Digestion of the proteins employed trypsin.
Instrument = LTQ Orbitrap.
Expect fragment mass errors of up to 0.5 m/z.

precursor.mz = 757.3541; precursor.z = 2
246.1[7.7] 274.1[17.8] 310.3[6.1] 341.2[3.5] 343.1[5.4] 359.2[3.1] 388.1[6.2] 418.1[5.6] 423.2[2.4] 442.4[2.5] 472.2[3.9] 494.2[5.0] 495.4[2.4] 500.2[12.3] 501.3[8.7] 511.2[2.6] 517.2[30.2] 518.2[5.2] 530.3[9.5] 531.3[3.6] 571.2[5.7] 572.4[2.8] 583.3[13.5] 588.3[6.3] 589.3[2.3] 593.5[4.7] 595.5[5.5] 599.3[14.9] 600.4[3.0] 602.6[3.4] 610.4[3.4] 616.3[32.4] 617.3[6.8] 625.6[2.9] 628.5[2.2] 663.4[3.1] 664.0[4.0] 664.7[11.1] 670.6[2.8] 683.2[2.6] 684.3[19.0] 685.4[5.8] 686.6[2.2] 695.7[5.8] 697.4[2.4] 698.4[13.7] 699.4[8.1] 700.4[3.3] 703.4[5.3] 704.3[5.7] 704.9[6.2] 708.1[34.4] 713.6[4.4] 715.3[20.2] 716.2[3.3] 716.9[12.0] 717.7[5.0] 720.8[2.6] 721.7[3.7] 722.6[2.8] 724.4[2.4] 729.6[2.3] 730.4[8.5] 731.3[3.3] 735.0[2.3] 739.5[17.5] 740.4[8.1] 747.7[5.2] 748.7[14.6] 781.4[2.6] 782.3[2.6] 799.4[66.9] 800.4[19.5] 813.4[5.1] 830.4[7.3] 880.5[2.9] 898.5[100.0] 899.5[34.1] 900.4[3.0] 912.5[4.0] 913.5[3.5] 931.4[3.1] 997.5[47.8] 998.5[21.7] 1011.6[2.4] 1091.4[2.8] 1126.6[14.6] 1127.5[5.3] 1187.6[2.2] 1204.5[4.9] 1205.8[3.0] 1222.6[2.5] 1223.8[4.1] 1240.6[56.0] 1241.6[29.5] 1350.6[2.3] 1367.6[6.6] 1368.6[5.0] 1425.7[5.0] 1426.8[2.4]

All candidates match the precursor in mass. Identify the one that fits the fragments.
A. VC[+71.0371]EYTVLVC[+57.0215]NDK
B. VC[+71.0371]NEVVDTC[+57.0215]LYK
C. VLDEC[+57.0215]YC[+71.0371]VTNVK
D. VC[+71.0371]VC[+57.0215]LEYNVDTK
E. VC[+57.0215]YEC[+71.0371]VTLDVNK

B fits best. Matches among the b and y ions: 5 for A, 20 for B, 5 for C, 6 for D and 5 for E.

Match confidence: fairly high
Marked peaks: {"a2": 246.1, "b2": 274.1, "y2": 310.3, "b3": 388.1, "y3": 423.2, "b4-17": 500.2, "b4": 517.2, "b4 isotope": 518.2, "y4": 583.3, "a5": 588.3, "b5-17": 599.3, "b5-17 isotope": 600.4, "b5": 616.3, "b5 isotope": 617.3, "y5": 684.3, "y5 isotope": 685.4, "b6-18": 697.4, "b6-17": 698.4, "b6-17 isotope": 699.4, "y11^2+": 708.1, "b6": 715.3, "b6 isotope": 716.2, "p-18^2+": 748.7, "y6-18": 781.4, "y6-17": 782.3, "y6": 799.4, "y6 isotope": 800.4, "b7-17": 813.4, "b7": 830.4, "y7-18": 880.5, "y7": 898.5, "y7 isotope": 899.5, "b8": 931.4, "y8": 997.5, "y8 isotope": 998.5, "b9": 1091.4, "y9": 1126.6, "y9 isotope": 1127.5, "b10-17": 1187.6, "b10": 1204.5, "y10-18": 1222.6, "y10": 1240.6, "y10 isotope": 1241.6, "b11-17": 1350.6, "b11": 1367.6, "b11 isotope": 1368.6}